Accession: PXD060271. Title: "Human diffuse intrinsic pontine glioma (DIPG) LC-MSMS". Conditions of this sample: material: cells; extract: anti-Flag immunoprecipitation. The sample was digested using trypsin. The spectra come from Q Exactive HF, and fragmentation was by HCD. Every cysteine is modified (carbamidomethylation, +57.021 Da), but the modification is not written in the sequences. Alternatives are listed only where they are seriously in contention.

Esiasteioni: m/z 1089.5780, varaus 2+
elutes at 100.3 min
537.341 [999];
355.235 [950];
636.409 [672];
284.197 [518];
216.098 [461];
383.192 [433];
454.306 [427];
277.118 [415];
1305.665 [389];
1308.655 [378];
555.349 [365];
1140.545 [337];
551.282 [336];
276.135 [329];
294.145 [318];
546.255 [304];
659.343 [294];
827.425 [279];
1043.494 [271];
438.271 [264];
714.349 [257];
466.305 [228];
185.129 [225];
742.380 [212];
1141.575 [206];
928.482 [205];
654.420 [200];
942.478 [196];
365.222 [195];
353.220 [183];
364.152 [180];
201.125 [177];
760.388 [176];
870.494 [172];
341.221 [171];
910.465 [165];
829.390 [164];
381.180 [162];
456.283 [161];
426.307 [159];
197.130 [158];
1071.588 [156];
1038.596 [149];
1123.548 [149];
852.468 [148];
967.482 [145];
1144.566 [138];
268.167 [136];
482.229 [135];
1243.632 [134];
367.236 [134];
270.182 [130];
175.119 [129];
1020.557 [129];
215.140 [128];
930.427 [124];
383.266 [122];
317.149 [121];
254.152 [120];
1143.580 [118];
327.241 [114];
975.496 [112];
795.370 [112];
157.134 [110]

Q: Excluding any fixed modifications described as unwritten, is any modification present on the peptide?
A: No.

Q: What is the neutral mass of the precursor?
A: 2177.141 Da, from (m/z − 1.00728) × 2.

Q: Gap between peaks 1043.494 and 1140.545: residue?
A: Delta = 97.051; match: proline (P) (residue mass 97.053).

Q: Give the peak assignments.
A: {"157.13": "a2", "185.13": "b2", "197.13": "int PV", "201.13": "int VT", "215.14": "int LT", "216.10": "int SQ", "268.17": "int APV", "270.18": "int VAV", "276.14": "y2-H2O", "277.12": "y2-NH3", "284.20": "b3", "294.15": "y2", "317.15": "int TSQ", "327.24": "a4", "355.24": "b4", "364.15": "y3-NH3", "365.22": "int PAPV", "381.18": "y3", "383.19": "int PVAD", "383.27": "int LVAV", "426.31": "a5", "454.31": "b5", "482.23": "y4", "537.34": "b6-H2O", "546.26": "int PVADY", "551.28": "int PAPVAD", "555.35": "b6", "636.41": "b7-H2O", "654.42": "b7", "659.34": "int PVADYL", "852.47": "b9-H2O", "870.49": "b9", "1020.56": "b11-H2O", "1038.60": "b11", "1043.49": "y9", "1123.55": "y10-NH3", "1140.55": "y10", "1308.66": "y12"}

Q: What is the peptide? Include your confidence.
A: ALVAVTVTDPAPVADYLTSQF
Posterior probability: 99%

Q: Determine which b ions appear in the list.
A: b2, b3, b4, b5, b6, b7, b9 and b11.